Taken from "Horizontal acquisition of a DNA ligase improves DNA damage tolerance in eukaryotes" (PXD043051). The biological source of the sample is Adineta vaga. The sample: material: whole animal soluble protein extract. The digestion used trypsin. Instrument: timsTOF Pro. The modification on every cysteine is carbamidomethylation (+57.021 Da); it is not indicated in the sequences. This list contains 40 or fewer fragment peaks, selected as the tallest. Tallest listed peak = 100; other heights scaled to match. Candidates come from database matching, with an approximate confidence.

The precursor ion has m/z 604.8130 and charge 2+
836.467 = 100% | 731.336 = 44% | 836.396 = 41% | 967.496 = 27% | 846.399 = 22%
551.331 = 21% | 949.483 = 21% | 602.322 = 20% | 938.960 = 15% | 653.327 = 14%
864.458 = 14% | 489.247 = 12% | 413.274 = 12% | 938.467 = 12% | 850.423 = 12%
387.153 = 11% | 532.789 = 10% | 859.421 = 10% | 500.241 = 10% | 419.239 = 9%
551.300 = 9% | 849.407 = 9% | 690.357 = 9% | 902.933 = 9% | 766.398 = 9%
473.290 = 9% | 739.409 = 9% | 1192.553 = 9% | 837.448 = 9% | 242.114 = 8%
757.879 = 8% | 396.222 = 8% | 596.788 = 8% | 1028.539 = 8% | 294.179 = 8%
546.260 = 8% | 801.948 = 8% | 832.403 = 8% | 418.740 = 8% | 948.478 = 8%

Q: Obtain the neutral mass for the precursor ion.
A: Take the m/z, subtract 1.00728, multiply what remains by 2, and you get 1207.611 Da.

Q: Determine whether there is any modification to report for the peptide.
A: The answer is no.

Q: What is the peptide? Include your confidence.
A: SGPMPGLQFFK - 99%

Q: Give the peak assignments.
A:
242.114: b3
294.179: y2
396.222: internal PGLQ
418.740: y7++
532.789: y9++
551.300: y4-H2O
690.357: internal PGLQFF
739.409: y6
836.467: y7
967.496: y8

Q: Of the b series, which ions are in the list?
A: b3.

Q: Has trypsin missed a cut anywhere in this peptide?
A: No site was missed.

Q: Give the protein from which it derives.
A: Diacylglycerol kinase (EDS130_LOCUS25141, A0A814WD57, Adineta ricciae), residues 572 to 582 (other genes whose proteins hold it: 8).

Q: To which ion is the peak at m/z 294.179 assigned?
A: m/z 294.179 is y2: the last 2 residues (FK), charge 1+.